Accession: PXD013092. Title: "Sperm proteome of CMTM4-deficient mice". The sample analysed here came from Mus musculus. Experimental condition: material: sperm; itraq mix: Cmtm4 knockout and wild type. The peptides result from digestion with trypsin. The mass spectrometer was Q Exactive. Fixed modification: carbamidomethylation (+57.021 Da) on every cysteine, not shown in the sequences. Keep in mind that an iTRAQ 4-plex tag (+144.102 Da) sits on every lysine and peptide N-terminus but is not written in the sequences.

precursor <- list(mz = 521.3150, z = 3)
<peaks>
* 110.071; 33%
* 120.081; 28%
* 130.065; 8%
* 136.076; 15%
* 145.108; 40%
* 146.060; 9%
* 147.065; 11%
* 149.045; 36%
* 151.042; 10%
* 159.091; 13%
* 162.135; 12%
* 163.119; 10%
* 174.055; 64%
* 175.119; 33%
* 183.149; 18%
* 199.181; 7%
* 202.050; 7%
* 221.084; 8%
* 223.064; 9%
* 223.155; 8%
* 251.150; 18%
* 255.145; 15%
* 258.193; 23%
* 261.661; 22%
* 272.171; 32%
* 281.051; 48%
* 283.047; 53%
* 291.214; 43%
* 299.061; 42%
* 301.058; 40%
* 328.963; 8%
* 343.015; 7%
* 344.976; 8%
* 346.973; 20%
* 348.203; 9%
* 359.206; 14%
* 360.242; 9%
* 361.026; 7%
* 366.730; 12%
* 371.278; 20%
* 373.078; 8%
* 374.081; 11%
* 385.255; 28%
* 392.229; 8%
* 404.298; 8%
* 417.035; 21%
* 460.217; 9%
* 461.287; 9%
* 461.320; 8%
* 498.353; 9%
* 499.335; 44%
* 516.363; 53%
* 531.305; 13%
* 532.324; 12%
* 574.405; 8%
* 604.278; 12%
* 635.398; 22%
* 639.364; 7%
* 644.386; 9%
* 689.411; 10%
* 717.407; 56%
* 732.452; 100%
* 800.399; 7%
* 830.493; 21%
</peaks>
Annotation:
175.119,y1 +R
272.171,y2 +P
385.255,y3 +L
261.661,y4++ +H
635.398,y5 +L
732.452,y6 +P
366.730,y6++
258.193,b1 +L
371.278,b2 +I
499.335,b3 +Q
717.407,b4 +W[Dioxidation]
830.493,b5 +L
255.145,y2-NH3
689.411,a4
348.203,internal-PLH
460.217,internal-IQW[Dioxidation]
461.287,internal-LPLH
110.071,imm. H
159.091,imm. W
145.108,intact tag
Top hit: LIQW[Dioxidation]LPLHLPR, probability 0.90
Molecular formula: C72[13C]3H120N19[15N]O16
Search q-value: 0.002
Source protein: Acyl-CoA dehydrogenase family member 10 (Acad10, Q8K370)
Organism: Mus musculus
Residues whose order the peaks leave open: none